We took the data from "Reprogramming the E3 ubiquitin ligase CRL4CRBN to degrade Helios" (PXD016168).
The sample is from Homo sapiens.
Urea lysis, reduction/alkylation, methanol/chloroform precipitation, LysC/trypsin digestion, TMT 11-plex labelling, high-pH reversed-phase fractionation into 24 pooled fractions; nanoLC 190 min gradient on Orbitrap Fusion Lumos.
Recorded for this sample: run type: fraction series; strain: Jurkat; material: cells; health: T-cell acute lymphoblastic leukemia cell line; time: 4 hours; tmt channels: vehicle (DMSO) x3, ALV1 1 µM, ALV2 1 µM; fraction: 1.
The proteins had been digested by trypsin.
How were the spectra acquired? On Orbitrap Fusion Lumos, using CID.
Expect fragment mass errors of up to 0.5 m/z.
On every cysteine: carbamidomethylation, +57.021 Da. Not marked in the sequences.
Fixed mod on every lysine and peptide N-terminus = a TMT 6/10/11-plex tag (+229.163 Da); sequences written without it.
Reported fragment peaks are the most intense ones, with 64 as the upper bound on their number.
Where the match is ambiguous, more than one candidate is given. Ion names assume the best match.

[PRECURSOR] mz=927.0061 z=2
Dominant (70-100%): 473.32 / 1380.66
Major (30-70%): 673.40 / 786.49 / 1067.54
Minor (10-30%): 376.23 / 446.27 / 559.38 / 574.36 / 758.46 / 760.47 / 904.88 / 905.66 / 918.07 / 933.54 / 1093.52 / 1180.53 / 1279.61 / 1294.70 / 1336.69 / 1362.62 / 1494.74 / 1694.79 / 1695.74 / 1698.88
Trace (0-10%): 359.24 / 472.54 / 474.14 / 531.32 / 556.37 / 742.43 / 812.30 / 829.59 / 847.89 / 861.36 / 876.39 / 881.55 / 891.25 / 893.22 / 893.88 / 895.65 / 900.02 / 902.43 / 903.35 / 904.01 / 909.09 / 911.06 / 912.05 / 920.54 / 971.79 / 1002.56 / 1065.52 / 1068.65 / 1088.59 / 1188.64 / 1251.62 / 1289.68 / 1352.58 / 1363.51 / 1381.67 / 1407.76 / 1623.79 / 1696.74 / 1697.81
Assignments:
* 376.23 = y1 +K
* 473.32 = y2 +P
* 574.36 = y3 +T
* 760.47 = y4 +W
* 920.54 = y5 +C
* 1067.54 = y6 +F
* 1180.53 = y7 +L
* 1294.70 = y8 +N
* 1407.76 = y9 +I
* 1494.74 = y10 +S
* 359.24 = b1 +E
* 446.27 = b2 +S
* 559.38 = b3 +I
* 673.40 = b4 +N
* 786.49 = b5 +L
* 933.54 = b6 +F
* 1093.52 = b7 +C
* 1279.61 = b8 +W
* 1380.66 = b9 +T
* 556.37 = y3-H2O
* 742.43 = y4-H2O
* 902.43 = y5-H2O
* 1362.62 = b9-H2O
* 531.32 = a3
* 758.46 = a5
* 1065.52 = a7
* 1251.62 = a8
* 1352.58 = a9
* 918.07 = p-H2O++
* 474.14 = y2 13C
* 1068.65 = y6 13C
* 1363.51 = b9-H2O 13C
* 1381.67 = b9 13C
Candidate: ESINLFCWTPK [very strong]
Modifications: only the fixed ones
Elemental formula: C80[13C]8H135N17[15N]2O22S
Share of listed intensity explained: 73%
From protein: TBC domain-containing protein kinase-like protein (TBCK, Q8TEA7)